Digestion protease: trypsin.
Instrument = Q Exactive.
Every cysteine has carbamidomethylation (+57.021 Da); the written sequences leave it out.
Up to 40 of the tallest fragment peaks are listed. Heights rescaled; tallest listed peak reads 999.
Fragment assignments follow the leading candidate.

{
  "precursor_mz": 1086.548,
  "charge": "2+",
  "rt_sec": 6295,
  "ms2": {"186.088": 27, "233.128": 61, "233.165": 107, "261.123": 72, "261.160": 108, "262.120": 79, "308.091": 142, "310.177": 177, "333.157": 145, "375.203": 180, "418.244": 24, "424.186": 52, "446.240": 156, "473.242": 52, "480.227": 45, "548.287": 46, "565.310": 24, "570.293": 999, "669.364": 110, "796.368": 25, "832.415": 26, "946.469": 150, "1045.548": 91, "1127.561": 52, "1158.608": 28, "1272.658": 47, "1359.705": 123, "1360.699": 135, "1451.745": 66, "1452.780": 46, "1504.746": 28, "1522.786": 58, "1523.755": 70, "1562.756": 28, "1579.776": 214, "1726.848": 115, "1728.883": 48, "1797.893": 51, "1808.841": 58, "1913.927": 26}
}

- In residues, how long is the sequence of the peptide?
  18 residues in total.

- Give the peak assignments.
  internal NA 186.088; internal PY-CO 233.128; a2 233.165; internal PY 261.123; b2 261.160; internal FN 262.120; y2 310.177; internal FNA 333.157; b3 375.203; a4 418.244; internal PYY 424.186; b4 446.240; y3 473.242; internal FNAF 480.227; y4 570.293; y5 669.364; b7-NH3 796.368; y6 832.415; y7 946.469; y8 1045.548; b10 1127.561; y9 1158.608; y10 1272.658; y11 1359.705; y11+i 1360.699; y12-H2O 1504.746; y12 1522.786; y13-NH3 1562.756; y13 1579.776; y14 1726.848; y15 1797.893

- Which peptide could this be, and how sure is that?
  IFNAFGYSNLVNYVPYYK
Posterior probability: 99%
Also possible: nothing close

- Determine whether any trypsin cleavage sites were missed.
  There are none.

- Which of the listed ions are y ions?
  y2, y3, y4, y5, y6, y7, y8, y9, y10, y11, y12, y13, y14 and y15.